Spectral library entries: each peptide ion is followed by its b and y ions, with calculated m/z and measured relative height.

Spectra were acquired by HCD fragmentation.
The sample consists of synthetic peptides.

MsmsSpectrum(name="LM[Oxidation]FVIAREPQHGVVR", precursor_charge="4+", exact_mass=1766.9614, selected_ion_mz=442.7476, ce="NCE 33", peak_mz=[175.119,261.127,274.187,284.172,373.256,396.727,408.195,421.242,430.277,454.265,503.288,539.299,567.336,574.818,631.360,680.894,695.395,754.428,792.448,921.490], intensity=[140,50,50,130,50,40,10,60,380,40,40,50,170,300,999,470,70,100,90,40], ion=["y1","b2","y2","y5^2","y3","y7^2","b3","y11^3","y4","y12^3","y13^3","y9^2","y5","y10^2","y11^2","y12^2","y6","y13^2","y7","y8"])

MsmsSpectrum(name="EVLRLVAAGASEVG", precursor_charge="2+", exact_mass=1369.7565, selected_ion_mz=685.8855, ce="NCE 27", peak_mz=[175.108,229.118,304.150,342.202,391.182,391.250,426.769,455.279,490.798,498.303,519.241,534.314,598.835,611.388,648.370,661.315,710.456,781.493,852.530,909.552,980.589,1067.621,1142.653,1196.663], intensity=[470,110,40,20,50,20,60,320,350,110,40,170,150,170,60,50,470,360,440,230,480,200,20,999], ion=["y2","b2","y3","b3","y4","b7^2","b8^2","b9^2","b10^2","b4","y6","b11^2","b12^2","b5","b13^2","y8","b6","b7","b8","b9","b10","b11","y12","b12"])

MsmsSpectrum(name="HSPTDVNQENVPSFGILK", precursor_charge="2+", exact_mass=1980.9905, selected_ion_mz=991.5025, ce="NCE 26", peak_mz=[147.113,225.098,260.197,373.281,430.302,538.226,577.371,611.278,637.294,664.403,751.337,761.456,805.366,860.524,879.457,922.973,1008.438,1103.609,1122.481,1221.549,1231.668,1345.711,1444.779,1757.907], intensity=[90,999,240,20,140,280,90,20,170,30,70,919,90,100,559,240,30,70,80,500,40,150,80,110], ion=["y1","b2","y2","y3","y4","b5","y5","b11^2","b6","y6","b7","y7","b15^2","y8","y16^2","y17^2","b9","y10","b10","b11","y11","y12","y13","y16"])

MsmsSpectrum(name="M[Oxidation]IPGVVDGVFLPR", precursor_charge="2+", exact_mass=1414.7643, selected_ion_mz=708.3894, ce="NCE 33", peak_mz=[175.119,261.127,272.172,358.180,385.256,514.269,532.324,578.330,631.393,688.414,803.441,884.455,902.509,1001.578,1058.599,1155.652], intensity=[30,160,120,20,50,20,90,579,30,410,310,20,330,60,160,999], ion=["y1","b2","y2","b3","y3","b5","y4","y11^2","y5","y6","y7","b9","y8","y9","y10","y11"])

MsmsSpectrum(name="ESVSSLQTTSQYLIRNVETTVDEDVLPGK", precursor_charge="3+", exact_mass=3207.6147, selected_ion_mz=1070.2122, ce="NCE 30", peak_mz=[147.113,204.134,217.082,301.187,316.150,403.182,414.271,513.340,603.298,628.366,731.357,757.409,832.405,836.431,872.436,892.973,949.515,971.504,1031.047,1072.552,1095.076,1138.592,1173.600,1189.116,1239.640,1302.642,1303.669,1360.211,1403.727,1447.243], intensity=[50,60,120,999,80,60,190,80,50,20,20,60,20,160,100,70,70,60,100,60,50,140,110,210,340,100,430,110,110,190], ion=["y1","y2","b2","y3","b3","b4","y4","y5","b6","y6","b7","y7","b8","y15^2","y8","y16^2","y17^2","y9","y18^2","y10","y19^2","y20^2","y11","y21^2","y22^2","y12","y23^2","y24^2","y25^2","y26^2"])

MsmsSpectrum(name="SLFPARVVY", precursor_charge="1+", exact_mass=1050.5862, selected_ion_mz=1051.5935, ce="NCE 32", peak_mz=[201.123,281.150,348.192,445.245,516.282,536.319,607.356,672.383,704.409,771.451,851.477,870.520,964.561], intensity=[180,30,190,100,50,160,100,999,599,350,150,809,50], ion=["b2","y2","b3","b4","b5","y4","y5","b6","y6","b7","y7","b8","y8"])

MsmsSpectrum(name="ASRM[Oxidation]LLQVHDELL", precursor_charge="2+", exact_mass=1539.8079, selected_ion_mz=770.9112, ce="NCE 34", peak_mz=[132.102,159.076,245.186,315.178,344.694,408.723,458.258,462.213,526.787,575.297,584.301,626.314,648.822,688.381,691.877,705.364,725.383,735.393,816.440,853.441,915.508,966.525,1052.567,1167.594], intensity=[30,20,80,80,30,90,20,50,220,130,999,230,849,170,30,130,40,20,350,10,519,20,40,20], ion=["y1","b2","y2","b3","b6^2","b7^2","b8^2","b4","b9^2","b5","b10^2","y5","b11^2","b6","y11^2","b12^2","y6","y12^2","b7","y7","b8","y8","b9","b10"])

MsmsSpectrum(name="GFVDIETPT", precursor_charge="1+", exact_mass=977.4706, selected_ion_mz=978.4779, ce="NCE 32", peak_mz=[205.097,217.118,304.166,318.166,419.193,532.277,560.293,661.319,762.367], intensity=[759,929,410,350,999,190,10,130,80], ion=["b2","y2","b3","y3","b4","b5","y5","b6","b7"])

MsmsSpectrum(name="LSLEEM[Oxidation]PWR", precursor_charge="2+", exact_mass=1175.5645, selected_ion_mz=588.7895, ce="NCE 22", peak_mz=[175.119,201.123,314.207,361.198,367.668,432.189,443.250,458.251,488.731,532.247,572.293,605.286,719.328,734.329,863.372,976.456,1002.460,1063.488], intensity=[140,350,60,20,20,30,180,480,999,260,80,260,140,500,589,450,60,270], ion=["y1","b2","b3","y2","y5^2","y6^2","b4","y3","y7^2","y8^2","b5","y4","b6","y5","y6","y7","b8","y8"])

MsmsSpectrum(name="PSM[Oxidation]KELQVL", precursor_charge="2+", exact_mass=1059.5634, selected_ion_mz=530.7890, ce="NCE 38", peak_mz=[132.102,185.092,231.170,295.136,332.127,351.678,415.707,460.222,465.242,482.263,589.265,702.349,830.408], intensity=[999,384,602,154,525,179,256,371,141,141,435,384,448], ion=["y1","b2","y2","b5^2","b3","b6^2","b7^2","b4","b8^2","y8^2","b5","b6","b7"])